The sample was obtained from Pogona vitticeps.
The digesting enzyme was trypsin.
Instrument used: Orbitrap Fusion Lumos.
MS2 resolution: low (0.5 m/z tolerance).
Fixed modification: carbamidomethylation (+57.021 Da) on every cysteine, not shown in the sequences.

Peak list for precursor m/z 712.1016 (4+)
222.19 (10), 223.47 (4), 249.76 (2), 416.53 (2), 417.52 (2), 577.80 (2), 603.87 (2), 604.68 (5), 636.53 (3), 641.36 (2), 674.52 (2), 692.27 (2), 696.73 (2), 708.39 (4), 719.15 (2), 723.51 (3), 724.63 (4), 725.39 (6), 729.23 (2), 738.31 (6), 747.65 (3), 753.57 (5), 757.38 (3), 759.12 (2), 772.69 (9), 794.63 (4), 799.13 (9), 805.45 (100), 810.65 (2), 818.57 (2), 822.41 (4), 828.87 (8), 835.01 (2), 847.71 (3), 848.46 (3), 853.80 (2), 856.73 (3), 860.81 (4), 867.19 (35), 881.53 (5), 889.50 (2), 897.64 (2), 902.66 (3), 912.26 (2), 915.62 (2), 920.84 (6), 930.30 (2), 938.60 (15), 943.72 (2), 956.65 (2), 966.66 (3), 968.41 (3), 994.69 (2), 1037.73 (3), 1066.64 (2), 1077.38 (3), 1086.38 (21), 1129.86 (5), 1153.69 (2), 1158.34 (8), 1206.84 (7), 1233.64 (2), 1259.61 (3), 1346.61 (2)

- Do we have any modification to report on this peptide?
  No, none to report.

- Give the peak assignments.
  636.53 y6, 794.63 y8 +SA, 881.53 y9 +S, 938.60 y10 +G, 1066.64 y11 +K, 1037.73 y21^2+, 1086.38 y22^2+ +P, 1129.86 y23^2+ +S, 1158.34 y24^2+ +G, 1259.61 b13, 799.13 y25-18^3+, 772.69 b9 or y24^3+

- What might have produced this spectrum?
  TFGGAPGSPSFPRASFGASKGSSASSISSR
Confidence: 99%

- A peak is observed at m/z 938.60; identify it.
  Ion: y10. m/z: 938.60. Corresponds to the last 10 residues (GSSASSISSR), charge 1+.

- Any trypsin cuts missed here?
  Missed cleavage count: 2; located after R13 and K20.